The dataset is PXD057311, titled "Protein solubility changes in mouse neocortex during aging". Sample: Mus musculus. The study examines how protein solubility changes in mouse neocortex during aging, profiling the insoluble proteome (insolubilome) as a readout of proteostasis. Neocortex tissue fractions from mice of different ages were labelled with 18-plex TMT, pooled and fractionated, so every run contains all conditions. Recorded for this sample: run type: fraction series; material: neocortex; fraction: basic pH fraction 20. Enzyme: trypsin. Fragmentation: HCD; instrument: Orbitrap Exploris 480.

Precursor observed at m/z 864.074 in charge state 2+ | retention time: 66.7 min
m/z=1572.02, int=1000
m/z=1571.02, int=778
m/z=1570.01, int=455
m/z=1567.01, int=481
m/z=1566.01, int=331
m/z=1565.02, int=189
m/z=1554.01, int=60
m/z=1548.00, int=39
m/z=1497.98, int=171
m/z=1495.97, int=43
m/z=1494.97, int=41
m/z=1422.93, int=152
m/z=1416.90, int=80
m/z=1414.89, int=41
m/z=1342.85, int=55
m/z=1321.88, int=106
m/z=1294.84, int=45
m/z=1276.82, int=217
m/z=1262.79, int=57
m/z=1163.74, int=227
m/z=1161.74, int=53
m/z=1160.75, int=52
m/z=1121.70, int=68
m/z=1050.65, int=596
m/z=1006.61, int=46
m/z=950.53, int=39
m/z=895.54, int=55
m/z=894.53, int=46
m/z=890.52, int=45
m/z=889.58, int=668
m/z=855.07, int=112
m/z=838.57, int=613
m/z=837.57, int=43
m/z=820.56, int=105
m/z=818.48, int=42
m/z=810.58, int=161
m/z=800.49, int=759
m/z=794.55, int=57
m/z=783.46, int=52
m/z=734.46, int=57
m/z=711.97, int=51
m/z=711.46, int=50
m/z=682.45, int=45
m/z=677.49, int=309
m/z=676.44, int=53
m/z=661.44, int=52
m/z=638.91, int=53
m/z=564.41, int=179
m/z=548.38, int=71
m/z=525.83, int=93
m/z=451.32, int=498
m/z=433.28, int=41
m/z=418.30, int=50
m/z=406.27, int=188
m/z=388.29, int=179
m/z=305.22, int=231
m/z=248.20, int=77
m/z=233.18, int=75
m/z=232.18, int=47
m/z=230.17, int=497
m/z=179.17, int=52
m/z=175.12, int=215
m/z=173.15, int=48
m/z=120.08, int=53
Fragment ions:
451.32: y1 +K(tmtpro)
564.41: y2 +L
677.49: y3 +I
889.58: y5 +PD
1321.88: y6 +K(tmtpro)
661.44: y6^2+
406.27: b1 +(tmtpro)-T
838.57: b2 +K(tmtpro)
1050.65: b4 +PD
525.83: b4^2+
1163.74: b5 +I
1276.82: b6 +L
638.91: b6^2+
820.56: b2-18
810.58: a2
855.07: p-18^2+
305.22: intact tag
Likeliest peptide: (tmtpro)-TK(tmtpro)PDILK(tmtpro) - 0.90
Elemental formula: C61[13C]21H142N12[15N]6O20
Bonds covered: 5 of 6
From protein: Protein zyg-11 homolog B (Zyg11b, Q3UFS0)
Location: 358-364
Protein's organism: Mus musculus
Measured neutral mass: 1726.133 Da
Order not shown by the fragments: P3-D4